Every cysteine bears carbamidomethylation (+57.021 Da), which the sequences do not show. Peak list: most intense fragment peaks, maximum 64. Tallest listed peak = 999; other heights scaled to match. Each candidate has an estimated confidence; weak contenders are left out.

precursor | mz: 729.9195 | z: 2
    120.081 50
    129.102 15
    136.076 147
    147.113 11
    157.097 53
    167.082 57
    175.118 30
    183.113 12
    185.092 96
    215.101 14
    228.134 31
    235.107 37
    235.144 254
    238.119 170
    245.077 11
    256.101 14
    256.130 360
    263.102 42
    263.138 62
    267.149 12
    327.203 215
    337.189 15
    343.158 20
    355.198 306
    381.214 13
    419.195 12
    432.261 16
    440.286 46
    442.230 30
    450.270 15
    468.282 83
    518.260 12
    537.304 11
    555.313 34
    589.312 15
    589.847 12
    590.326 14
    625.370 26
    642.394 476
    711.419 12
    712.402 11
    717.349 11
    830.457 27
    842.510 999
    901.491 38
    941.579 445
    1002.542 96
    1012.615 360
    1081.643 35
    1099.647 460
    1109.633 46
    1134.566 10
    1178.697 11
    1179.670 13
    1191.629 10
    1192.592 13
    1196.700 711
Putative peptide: YVPSAVLSPLSGLR
Assignment confidence: 99%
Could also be: none
Mods: none
Formula: C67H111N17O19
Theoretical neutral mass: 1457.8242 Da
Precursor mass error: +0.2 ppm
Share of listed intensity explained: 85%
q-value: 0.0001
Neutral mass: 1457.824 Da
Stretches of unproven order: Y1-V2, L7-S8, P9-L10, S11-L13
Fragment matches: 175.118 (y1+) | 432.261 (y4+) | 642.394 (y6+) | 842.510 (y8+) | 941.579 (y9+) | 1012.615 (y10+) | 1099.647 (y11+) | 1196.700 (y12+) | 263.138 (b2+) | 518.260 (b5+) | 625.370 (y6-NH3+) | 711.419 (y7-H2O+) | 1081.643 (y11-H2O+) | 1178.697 (y12-H2O+) | 1179.670 (y12-NH3+) | 589.847 (y12-H2O++) | 712.402 (b7-H2O+) | 235.144 (a2+) | 157.097 (int(PS-CO)) | 167.082 (int(PS-H2O)) | 185.092 (int(PS)) | 238.119 (int(PSA-H2O)) | 256.130 (int(PSA)) | 355.198 (int(VPSA)) | 468.282 (int(PSAVL)) | 555.313 (int(PSAVLS)) | 136.076 (immonium Y)

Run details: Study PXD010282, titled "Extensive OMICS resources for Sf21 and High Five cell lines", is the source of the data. The study's record names Spodoptera frugiperda and Trichoplusia ni. Experimental condition: strain: High Five; material: cells; extract: tryptic peptides, high pH reversed-phase prefractionated; method: MaxQuant Andromeda peak list, HCD FTMS. For digestion, trypsin was used. Fragments with a clear isotope pattern were recalculated as singly charged ions.